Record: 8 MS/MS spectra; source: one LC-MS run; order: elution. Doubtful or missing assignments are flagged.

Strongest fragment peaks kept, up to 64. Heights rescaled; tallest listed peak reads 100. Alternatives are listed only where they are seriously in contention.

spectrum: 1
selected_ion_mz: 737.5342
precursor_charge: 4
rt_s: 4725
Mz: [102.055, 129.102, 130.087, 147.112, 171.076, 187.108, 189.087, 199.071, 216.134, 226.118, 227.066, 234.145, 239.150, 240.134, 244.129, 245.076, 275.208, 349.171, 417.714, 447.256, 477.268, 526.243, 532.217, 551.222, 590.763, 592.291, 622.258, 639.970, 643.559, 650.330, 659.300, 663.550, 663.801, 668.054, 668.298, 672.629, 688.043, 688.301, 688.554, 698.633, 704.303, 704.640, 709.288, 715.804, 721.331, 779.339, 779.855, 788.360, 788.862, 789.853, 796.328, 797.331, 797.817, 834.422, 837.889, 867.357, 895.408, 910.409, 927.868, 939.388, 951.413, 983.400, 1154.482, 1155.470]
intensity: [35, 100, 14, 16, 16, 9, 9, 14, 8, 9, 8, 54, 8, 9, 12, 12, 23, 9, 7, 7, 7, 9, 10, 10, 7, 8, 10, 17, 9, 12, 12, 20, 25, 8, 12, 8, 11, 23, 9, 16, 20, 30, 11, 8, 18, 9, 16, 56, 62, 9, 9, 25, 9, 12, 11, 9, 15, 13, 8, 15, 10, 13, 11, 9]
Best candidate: RRYESYGMHS[Phospho]DDDANSDASSAC[Carbamidomethyl]SER as its M+1 isotope 0.75; or RRYESYGMHSDDDANS[Phospho]DASSAC[Carbamidomethyl]SER as its M+1 isotope 0.05
Peak identities (best match): Imm-E at 102.06, y7 iso1 at 797.33, b7-NH3 at 895.41, y6 at 709.29, y4 at 551.22, y5 at 622.26, y8 at 867.36, b13-H3PO4++ at 797.82, y7 at 796.33, b9++ at 590.76

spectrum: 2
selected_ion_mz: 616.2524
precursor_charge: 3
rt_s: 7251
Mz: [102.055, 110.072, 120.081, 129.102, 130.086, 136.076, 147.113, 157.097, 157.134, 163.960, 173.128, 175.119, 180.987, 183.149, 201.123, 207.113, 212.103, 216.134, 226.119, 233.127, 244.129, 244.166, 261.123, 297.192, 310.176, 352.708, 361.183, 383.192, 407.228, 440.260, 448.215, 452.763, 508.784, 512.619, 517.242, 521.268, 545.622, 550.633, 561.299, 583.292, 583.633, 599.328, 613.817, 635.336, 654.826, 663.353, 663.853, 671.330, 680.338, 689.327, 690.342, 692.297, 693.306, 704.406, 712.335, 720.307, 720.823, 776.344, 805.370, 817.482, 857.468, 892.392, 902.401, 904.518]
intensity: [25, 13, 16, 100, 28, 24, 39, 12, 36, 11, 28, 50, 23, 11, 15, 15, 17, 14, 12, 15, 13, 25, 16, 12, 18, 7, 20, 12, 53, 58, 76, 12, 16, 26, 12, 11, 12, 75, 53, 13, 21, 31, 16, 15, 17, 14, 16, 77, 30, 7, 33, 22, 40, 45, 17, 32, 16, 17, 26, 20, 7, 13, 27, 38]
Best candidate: AIS[Phospho]ETEENSDELSGER as its M+1 isotope 0.60; or AISET[Phospho]EENSDELSGER as its M+1 isotope 0.25; or AISETEENS[Phospho]DELSGER as its M+1 isotope 0.15
Peak identities (best match): y4 at 448.22, y5 at 561.30, y1 at 175.12, a2 at 157.13, y6 at 690.34, y7 at 805.37, Imm-E at 102.06, y3 at 361.18, b4-H3PO4 at 383.19

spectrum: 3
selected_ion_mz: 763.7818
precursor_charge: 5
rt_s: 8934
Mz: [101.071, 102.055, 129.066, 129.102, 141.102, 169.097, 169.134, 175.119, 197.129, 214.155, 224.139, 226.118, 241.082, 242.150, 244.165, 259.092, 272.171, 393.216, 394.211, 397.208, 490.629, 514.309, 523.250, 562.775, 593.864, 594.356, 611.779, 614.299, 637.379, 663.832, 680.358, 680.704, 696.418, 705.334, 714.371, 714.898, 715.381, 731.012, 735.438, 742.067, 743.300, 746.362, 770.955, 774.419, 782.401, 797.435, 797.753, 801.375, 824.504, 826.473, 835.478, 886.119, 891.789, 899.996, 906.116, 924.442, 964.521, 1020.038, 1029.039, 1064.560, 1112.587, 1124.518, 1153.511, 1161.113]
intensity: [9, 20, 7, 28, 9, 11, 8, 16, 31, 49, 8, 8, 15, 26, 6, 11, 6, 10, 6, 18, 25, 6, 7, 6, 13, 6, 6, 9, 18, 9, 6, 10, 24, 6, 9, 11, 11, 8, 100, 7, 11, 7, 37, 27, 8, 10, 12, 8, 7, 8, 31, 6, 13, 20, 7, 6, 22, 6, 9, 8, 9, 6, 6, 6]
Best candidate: QLPALDGSLM[Oxidation]GPES[Phospho]PPAQEEEAPVSPHKKPAPQKR as its M+2 isotope 0.80; or QLPALDGS[Phospho]LM[Oxidation]GPESPPAQEEEAPVSPHKKPAPQKR as its M+2 isotope 0.05
Peak identities (best match): y13++ at 735.44, a2 at 214.16, y14++ at 770.96, y15++ at 835.48, internal PV at 197.13, y21+++ at 774.42, b2 at 242.15, y13+++ at 490.63, y6 at 696.42, y17++ at 964.52, y16++ at 900.00, Imm-E at 102.06, internal PALD at 397.21, y11++ at 637.38, y1 at 175.12, internal EE-H2O at 241.08, y10++ at 593.86, internal EE at 259.09, internal PA at 169.10, b4-NH3 at 393.22, a1 at 101.07, y20++ at 1112.59, internal PA-CO at 141.10, b8 at 782.40, internal PV-CO at 169.13, b2-H2O at 224.14, y15-H2O++ at 826.47, internal PQ at 226.12, y7 at 824.50, internal PPAQE at 523.25, y20+++ at 742.07, internal PPAQ at 394.21, y14+++ at 514.31, y18-NH3++ at 1020.04, y21++ at 1161.11, y25+++ at 924.44

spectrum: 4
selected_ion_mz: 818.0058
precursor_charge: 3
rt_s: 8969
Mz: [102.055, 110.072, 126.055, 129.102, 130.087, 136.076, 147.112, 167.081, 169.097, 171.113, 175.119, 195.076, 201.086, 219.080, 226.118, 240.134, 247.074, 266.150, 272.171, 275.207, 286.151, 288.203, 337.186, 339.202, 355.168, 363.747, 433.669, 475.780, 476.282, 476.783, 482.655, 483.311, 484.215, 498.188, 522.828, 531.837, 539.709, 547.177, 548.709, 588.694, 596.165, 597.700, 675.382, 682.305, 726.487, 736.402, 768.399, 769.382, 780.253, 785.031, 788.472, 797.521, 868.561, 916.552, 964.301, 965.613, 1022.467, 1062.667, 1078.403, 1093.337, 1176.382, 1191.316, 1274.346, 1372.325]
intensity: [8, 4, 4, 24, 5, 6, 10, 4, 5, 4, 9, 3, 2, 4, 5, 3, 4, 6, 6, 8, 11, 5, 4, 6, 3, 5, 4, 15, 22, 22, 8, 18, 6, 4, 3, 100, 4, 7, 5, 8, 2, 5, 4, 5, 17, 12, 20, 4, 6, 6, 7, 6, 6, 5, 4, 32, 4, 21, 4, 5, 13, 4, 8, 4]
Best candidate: RES[Phospho]ES[Phospho]ES[Phospho]DETPPAAPQLIKK 0.95
Peak identities: y10++ at 531.84, y9 at 965.61, y1-H2O at 129.10, y10 at 1062.67, y9++ at 483.31, y6 at 726.49, b2 at 286.15, y1 at 147.11, y2 at 275.21, Imm-E at 102.06, y7 at 797.52, internal PPA at 266.15, internal PQL at 339.20, b4-H3PO4 at 484.22, y8 at 868.56, b6-H3PO4 at 780.25, y1-NH3 at 130.09, internal PQ at 226.12, internal PA at 169.10, y6++ at 363.75, internal PPAA at 337.19, b10-H2O at 1372.33, b9-H3PO4 at 1191.32, internal PAA at 240.13, b9-H3PO4++ at 596.17

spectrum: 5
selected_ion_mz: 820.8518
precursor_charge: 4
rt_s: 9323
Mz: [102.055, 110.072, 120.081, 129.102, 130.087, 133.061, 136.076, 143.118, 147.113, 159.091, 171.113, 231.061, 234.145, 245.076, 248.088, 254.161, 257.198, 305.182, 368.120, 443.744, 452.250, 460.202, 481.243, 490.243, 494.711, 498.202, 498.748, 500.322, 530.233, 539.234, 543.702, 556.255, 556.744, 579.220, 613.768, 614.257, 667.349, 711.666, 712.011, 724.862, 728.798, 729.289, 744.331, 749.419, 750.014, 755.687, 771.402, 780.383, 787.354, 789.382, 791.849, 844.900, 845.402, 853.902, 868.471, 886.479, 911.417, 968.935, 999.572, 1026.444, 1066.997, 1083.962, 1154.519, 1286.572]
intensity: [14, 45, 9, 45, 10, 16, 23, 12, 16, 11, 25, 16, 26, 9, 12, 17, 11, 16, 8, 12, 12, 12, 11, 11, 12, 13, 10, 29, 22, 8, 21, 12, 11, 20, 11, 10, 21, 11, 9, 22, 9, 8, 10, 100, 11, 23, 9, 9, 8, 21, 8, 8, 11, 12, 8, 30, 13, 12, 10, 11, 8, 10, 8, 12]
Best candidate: KKSGVS[Phospho]SDNEDDDDEEDGNYLHPSLFASK as its M+2 isotope 0.50; or KKSGVSS[Phospho]DNEDDDDEEDGNYLHPSLFASK as its M+2 isotope 0.40; or KKS[Phospho]GVSSDNEDDDDEEDGNYLHPSLFASK as its M+2 isotope 0.10
Peak identities (best match): y7 at 749.42, b2++ at 129.10, Imm-H at 110.07, y8 at 886.48, b5 at 500.32, y2 at 234.15, Imm-Y at 136.08, y13++ at 724.86, y14++ at 789.38, y12++ at 667.35, y3 at 305.18, y1 at 147.11, internal DD at 231.06, Imm-E at 102.06, y16++ at 911.42, y15++ at 853.90, y8++ at 443.74, y17++ at 968.94, y4 at 452.25, y18++ at 1026.44, b2 at 257.20, y15-NH3++ at 845.40, b11++ at 614.26, y19++ at 1083.96, y9 at 999.57, y1-NH3 at 130.09, Imm-F at 120.08, y14-H2O++ at 780.38, internal ED at 245.08, b8-H3PO4 at 771.40, y8-H2O at 868.47, y15-H2O++ at 844.90

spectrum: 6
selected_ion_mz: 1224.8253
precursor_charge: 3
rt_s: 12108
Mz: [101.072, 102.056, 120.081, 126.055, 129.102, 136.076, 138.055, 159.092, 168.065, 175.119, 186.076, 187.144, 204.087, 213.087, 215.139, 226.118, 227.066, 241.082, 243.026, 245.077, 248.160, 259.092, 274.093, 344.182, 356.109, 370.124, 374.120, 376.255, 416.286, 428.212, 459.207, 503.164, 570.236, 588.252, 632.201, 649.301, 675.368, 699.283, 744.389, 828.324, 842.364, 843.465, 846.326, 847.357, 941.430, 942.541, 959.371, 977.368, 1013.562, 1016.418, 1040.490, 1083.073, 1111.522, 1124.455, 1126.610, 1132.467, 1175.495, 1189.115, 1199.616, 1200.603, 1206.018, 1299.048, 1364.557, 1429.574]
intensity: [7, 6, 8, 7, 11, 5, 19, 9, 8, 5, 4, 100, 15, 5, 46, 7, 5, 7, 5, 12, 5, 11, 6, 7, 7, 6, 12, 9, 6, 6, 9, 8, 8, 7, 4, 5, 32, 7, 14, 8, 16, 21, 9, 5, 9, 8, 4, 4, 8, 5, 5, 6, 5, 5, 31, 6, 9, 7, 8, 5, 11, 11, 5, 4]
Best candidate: TLEDEEEMWFNTDEDDMEDGEAVVS[Phospho]PSDKTK as its M+1 isotope 0.98
Peak identities: a2 at 187.14, b2 at 215.14, y6 at 675.37, y8-H3PO4 at 843.47, y7 at 842.36, y7-H3PO4 at 744.39, internal EDE at 374.12, internal ED at 245.08, y1-H2O at 129.10, y22-H3PO4++ at 1206.02, internal EE at 259.09, y23-H3PO4++ at 1299.05, y8 at 941.43, b4 at 459.21, y3 at 376.26, Imm-W at 159.09, b7 at 846.33, y12-H3PO4 at 1199.62, internal EDEE at 503.16, Imm-F at 120.08, y10-H3PO4 at 1013.56, b5-H2O at 570.24, b7-H2O at 828.32, y9-H3PO4 at 942.54, internal EE-H2O at 241.08, internal EDE-H2O at 356.11, b3 at 344.18, b5 at 588.25, b6-H2O at 699.28, Imm-E at 102.06, internal PSDK at 428.21, y21-H3PO4++ at 1132.47, y10 at 1111.52, y9 at 1040.49, y2 at 248.16, internal ED-H2O at 227.07, y12++ at 649.30, y24-H3PO4++ at 1364.56, y20++ at 1124.46, y18++ at 1016.42, b8 at 977.37, b8-H2O at 959.37

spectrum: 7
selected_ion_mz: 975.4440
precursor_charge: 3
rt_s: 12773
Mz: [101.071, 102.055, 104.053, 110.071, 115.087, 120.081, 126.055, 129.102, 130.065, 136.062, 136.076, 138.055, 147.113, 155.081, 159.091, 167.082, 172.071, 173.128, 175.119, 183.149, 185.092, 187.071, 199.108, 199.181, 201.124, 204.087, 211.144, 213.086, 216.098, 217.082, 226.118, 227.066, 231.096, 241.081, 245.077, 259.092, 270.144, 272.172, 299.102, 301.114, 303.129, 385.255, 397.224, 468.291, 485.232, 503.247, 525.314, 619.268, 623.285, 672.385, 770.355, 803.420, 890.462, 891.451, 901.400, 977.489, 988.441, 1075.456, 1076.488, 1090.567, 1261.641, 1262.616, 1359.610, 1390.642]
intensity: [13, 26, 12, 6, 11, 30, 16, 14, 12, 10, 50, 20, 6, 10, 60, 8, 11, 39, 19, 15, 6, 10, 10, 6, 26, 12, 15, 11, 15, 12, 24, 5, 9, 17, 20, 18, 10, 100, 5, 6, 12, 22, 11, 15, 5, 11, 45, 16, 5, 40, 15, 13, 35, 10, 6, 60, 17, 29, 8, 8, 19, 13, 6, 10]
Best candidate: SISNTSSGSMSPLWEGNLSSMFGT[Phospho]LPR as its M+1 isotope 0.99
Peak identities: y2 at 272.17, Imm-W at 159.09, y9-H3PO4 at 977.49, y5-H3PO4 at 525.31, y6-H3PO4 at 672.39, a2 at 173.13, y8-H3PO4 at 890.46, Imm-F at 120.08, y9 at 1075.46, b2 at 201.12, Imm-E at 102.06, y3 at 385.26, y12-H3PO4 at 1261.64, y1 at 175.12, y8 at 988.44, y4-H3PO4 at 468.29, internal NT at 216.10, internal PL-CO at 183.15, internal PL at 211.14, y6 at 770.36, y7-H3PO4 at 803.42, internal SNT at 303.13, Imm-M at 104.05, internal GN at 172.07, b5 at 503.25, internal PLW at 397.22, internal EG at 187.07, b3-H2O at 270.14, y10-H3PO4 at 1090.57, internal SP-H2O at 167.08, y12 at 1359.61, internal SP at 185.09, internal EGN at 301.11, y7 at 901.40, y5 at 623.29, b5-H2O at 485.23

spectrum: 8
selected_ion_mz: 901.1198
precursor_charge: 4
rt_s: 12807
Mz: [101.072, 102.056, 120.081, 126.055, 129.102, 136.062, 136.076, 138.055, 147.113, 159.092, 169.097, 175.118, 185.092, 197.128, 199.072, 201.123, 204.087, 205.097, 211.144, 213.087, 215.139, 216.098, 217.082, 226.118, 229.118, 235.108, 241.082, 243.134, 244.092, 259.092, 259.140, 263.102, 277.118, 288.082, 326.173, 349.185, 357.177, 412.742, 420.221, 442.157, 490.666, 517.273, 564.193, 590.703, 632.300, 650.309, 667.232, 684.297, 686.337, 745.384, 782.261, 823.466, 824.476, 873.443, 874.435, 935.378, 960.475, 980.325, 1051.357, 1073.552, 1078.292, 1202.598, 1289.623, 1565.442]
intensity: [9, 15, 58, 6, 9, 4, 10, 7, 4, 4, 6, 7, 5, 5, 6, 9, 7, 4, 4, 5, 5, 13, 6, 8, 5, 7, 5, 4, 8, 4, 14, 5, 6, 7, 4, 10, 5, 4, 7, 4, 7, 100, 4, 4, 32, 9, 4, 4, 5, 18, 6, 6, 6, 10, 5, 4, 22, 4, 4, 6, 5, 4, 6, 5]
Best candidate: SPS[Phospho]SDLDT[Phospho]DAEGDDFELLDQSELSQLDPASSR as its M+2 isotope 0.35; or SPSS[Phospho]DLDT[Phospho]DAEGDDFELLDQSELSQLDPASSR as its M+2 isotope 0.35; or S[Phospho]PSSDLDT[Phospho]DAEGDDFELLDQSELSQLDPASSR as its M+2 isotope 0.25
Peak identities (best match): y5 at 517.27, Imm-F at 120.08, y6 at 632.30, y9 at 960.48, y7 at 745.38, Imm-E at 102.06, y5++ at 259.14, internal QS at 216.10, y3 at 349.19, y8 at 873.44, internal LS at 201.12, Imm-Q at 101.07, internal DQ at 244.09, internal DF-CO at 235.11, y4 at 420.22, y1 at 175.12, internal GDD at 288.08, internal SE-H2O at 199.07, internal FE at 277.12, internal SE at 217.08, y10 at 1073.55, internal PA at 169.10, b7 at 782.26, y12 at 1289.62, b9 at 1078.29, internal LDQ at 357.18, internal DL at 229.12, internal DP at 213.09, b2 at 185.09, b14 at 1565.44, internal DF at 263.10, internal EL-CO at 215.14, b10-H3PO4 at 1051.36, internal EL at 243.13, y11 at 1202.60, b9-H3PO4 at 980.33, b6 at 667.23, internal LDP at 326.17

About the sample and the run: The sample comes from Homo sapiens. Conditions of this sample: health: multiple myeloma; strain: AMO-1; extract: phosphopeptide enrichment (Fe3+-IMAC). Digestion: trypsin. Fragment spectra were generated by HCD and measured on Q Exactive Plus.